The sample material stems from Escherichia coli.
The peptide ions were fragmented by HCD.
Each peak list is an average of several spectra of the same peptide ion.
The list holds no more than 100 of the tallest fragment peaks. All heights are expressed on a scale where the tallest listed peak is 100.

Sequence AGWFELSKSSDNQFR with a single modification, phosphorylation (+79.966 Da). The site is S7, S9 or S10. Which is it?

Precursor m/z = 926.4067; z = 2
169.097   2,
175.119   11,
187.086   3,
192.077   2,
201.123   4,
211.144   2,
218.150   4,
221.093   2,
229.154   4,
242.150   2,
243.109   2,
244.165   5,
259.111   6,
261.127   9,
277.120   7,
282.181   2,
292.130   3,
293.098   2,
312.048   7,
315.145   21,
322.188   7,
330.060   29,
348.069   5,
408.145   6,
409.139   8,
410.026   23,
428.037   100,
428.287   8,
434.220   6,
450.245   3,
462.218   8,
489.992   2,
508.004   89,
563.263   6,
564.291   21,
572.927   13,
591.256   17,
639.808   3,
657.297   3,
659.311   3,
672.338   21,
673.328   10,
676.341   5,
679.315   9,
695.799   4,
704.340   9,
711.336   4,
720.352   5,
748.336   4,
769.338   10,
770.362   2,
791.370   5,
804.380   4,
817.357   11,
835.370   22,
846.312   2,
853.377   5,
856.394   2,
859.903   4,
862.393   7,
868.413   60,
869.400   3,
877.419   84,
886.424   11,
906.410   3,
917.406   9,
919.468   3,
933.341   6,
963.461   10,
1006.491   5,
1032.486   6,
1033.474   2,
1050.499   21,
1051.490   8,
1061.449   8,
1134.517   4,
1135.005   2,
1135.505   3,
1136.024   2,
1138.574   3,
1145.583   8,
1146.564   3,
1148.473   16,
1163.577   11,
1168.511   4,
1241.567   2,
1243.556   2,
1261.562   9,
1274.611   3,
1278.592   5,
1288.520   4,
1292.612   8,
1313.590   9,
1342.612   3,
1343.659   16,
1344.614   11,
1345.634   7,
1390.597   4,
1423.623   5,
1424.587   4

The position is S10, as in AGWFELSKSS(+79.97)DNQFR. The fragment evidence, y6 at 846.312 and b9 at 1006.491, agrees with S10 but not with S9. Evidence: b7 at 791.370, y7 at 933.341 and y8 at 1061.449. Fits S10. Does not fit S7.

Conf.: 0.98
Ion assignments:
175.119  y1
315.145  b3
322.188  y2
434.220  a4
450.245  y3
462.218  b4
563.263  a5
564.291  y4
591.256  b5
676.341  a6
679.315  y5
695.799  y11^2
704.340  b6
720.352  y12-98^2
748.336  y6-98
769.338  y12^2
791.370  b7
835.370  y7-98
846.312  y6
853.377  y13-18^2
862.393  y13^2
877.419  p-98^2
917.406  p-18^2
919.468  b8
933.341  y7
963.461  y8-98
1006.491  b9
1050.499  y9-98
1051.490  y9-98 iso1
1061.449  y8
1148.473  y9
1163.577  y10-98
1243.556  y10-18
1261.562  y10
1288.520  b11
1292.612  y11-98
1390.597  y11